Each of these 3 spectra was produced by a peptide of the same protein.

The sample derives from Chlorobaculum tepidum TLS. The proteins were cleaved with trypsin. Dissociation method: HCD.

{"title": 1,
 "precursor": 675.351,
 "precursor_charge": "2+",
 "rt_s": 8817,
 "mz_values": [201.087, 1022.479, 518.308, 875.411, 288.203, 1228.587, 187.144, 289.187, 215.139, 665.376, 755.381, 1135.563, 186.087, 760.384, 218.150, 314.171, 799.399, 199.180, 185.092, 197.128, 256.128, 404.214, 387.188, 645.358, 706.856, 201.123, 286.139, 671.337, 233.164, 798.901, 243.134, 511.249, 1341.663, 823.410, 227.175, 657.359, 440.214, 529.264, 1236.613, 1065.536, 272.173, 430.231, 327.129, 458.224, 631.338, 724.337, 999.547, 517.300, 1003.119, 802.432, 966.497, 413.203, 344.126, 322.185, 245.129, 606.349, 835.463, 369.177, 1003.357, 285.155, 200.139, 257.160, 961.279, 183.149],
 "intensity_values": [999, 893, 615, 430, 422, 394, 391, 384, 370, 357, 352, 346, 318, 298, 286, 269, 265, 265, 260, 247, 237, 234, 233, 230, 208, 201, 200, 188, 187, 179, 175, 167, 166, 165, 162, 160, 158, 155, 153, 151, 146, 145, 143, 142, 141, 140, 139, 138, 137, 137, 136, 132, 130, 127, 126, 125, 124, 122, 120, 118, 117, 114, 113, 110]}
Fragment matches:
ion	m/z
y(8)	1022.479
y(7)	875.411
y(2)	288.203
a(2)	187.144
b(2)	215.139
y(9)	1135.563
y(6)	760.384
b(2)-18	197.128
y(5)	645.358
y(10)	1236.613
Call: LTIFDDELDLR
Probability: 99%

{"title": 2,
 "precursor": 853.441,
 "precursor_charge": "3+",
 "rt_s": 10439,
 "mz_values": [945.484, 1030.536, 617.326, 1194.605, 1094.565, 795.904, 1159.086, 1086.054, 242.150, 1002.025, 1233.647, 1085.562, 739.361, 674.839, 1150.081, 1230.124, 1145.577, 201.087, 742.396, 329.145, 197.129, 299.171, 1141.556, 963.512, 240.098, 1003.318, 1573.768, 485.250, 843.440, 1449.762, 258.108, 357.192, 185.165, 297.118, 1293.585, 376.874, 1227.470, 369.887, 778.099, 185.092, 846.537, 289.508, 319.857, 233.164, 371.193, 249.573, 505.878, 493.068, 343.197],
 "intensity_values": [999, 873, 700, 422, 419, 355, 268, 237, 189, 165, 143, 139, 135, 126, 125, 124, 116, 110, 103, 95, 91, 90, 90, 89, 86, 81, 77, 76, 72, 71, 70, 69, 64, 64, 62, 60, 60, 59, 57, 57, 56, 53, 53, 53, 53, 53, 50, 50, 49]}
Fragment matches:
ion	m/z
y(18)^2	945.484
y(20)^2	1030.536
y(13)^2	617.326
y(23)^2	1194.605
y(21)^2	1094.565
y(16)^2	795.904
y(22)^2	1159.086
y(21)-17^2	1086.054
b(3)	242.150
y(19)^2	1002.025
y(13)	1233.647
y(21)-18^2	1085.562
y(15)^2	739.361
y(14)^2	674.839
y(22)-18^2	1150.081
y(24)^2	1230.124
y(12)-17	1145.577
internal AE	201.087
y(8)-17	742.396
internal AEQ	329.145
internal QGL	299.171
y(10)	963.512
internal EQ-18	240.098
y(16)-17	1573.768
internal QGLW	485.250
y(17)-18^2	843.440
internal EQ	258.108
internal GLW	357.192
b(4)	371.193
a(4)	343.197
Call: VAAEQGLWILEDAAQGFGGTVGGRR
Probability: 99%

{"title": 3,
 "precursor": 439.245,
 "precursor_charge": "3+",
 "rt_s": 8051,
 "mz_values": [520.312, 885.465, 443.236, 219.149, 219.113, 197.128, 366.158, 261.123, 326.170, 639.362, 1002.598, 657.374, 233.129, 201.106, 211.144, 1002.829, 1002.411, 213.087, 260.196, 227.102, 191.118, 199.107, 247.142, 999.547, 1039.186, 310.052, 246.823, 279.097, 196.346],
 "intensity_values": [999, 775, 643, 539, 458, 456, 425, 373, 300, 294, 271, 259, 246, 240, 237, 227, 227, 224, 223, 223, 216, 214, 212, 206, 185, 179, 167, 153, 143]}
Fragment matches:
ion	m/z
y(4)	520.312
y(7)	885.465
y(7)^2	443.236
a(2)	219.149
internal PMH	366.158
y(5)	657.374
y(2)	260.196
b(2)	247.142
Call: VFALPMHPYLK
Probability: 99%

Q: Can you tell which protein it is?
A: DegT/DnrJ/EryC1/StrS family protein (CT1477, Q8KCE5).

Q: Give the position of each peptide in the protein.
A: VAAEQGLWILEDAAQGFGGTVGGRR (150-174), LTIFDDELDLR (248-258), VFALPMHPYLK (347-357).

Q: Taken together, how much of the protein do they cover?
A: 47 of 371 amino acid residues (13%).